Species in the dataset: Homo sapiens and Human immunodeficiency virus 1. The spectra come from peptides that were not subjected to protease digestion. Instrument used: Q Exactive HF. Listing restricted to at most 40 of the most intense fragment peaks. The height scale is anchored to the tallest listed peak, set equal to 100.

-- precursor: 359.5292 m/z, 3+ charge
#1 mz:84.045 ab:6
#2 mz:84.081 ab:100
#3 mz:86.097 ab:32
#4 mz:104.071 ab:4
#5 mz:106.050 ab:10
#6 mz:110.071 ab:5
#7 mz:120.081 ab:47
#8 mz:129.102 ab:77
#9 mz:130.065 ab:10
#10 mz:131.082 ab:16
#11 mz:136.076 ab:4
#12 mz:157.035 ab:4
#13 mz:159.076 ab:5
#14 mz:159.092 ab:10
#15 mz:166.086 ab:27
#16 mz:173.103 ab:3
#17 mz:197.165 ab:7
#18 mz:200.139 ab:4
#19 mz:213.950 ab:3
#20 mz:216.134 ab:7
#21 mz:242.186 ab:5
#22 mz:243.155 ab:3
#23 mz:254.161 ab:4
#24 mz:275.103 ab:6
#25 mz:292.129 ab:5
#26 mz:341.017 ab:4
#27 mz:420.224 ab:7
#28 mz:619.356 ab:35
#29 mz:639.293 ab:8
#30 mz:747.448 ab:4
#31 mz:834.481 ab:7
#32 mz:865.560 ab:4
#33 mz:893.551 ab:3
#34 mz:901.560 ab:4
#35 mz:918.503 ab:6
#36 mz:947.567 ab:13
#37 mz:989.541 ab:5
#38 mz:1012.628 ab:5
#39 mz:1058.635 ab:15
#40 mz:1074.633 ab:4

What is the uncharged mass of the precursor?
1075.566 Da, found by subtracting 1.00728 from the m/z and multiplying the difference by 3.

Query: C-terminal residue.
Serine, i.e. S.

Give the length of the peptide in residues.
9 amino acid residues.

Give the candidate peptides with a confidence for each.
SAKEQIKWS - high

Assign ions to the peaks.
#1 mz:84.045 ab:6 imm. E-H2O
#2 mz:84.081 ab:100 imm. K-NH3
#3 mz:86.097 ab:32 imm. L/I
#4 mz:104.071 ab:4 none
#5 mz:106.050 ab:10 y1
#6 mz:110.071 ab:5 none
#7 mz:120.081 ab:47 none
#8 mz:129.102 ab:77 none
#9 mz:130.065 ab:10 none
#10 mz:131.082 ab:16 a2
#11 mz:136.076 ab:4 none
#12 mz:157.035 ab:4 none
#13 mz:159.076 ab:5 b2
#14 mz:159.092 ab:10 imm. W
#15 mz:166.086 ab:27 none
#16 mz:173.103 ab:3 none
#17 mz:197.165 ab:7 none
#18 mz:200.139 ab:4 none
#19 mz:213.950 ab:3 none
#20 mz:216.134 ab:7 none
#21 mz:242.186 ab:5 none
#22 mz:243.155 ab:3 none
#23 mz:254.161 ab:4 none
#24 mz:275.103 ab:6 none
#25 mz:292.129 ab:5 y2
#26 mz:341.017 ab:4 none
#27 mz:420.224 ab:7 y3
#28 mz:619.356 ab:35 none
#29 mz:639.293 ab:8 none
#30 mz:747.448 ab:4 none
#31 mz:834.481 ab:7 none
#32 mz:865.560 ab:4 none
#33 mz:893.551 ab:3 none
#34 mz:901.560 ab:4 none
#35 mz:918.503 ab:6 y7
#36 mz:947.567 ab:13 none
#37 mz:989.541 ab:5 y8
#38 mz:1012.628 ab:5 none
#39 mz:1058.635 ab:15 none
#40 mz:1074.633 ab:4 none
Probable co-eluting peptide: KLSKPRVTF, 3+, precursor 359.23. Ions: y1 (166.086), b2 (242.186), y5 (619.356), y6 (747.448), y7 (834.481), y8 (947.567)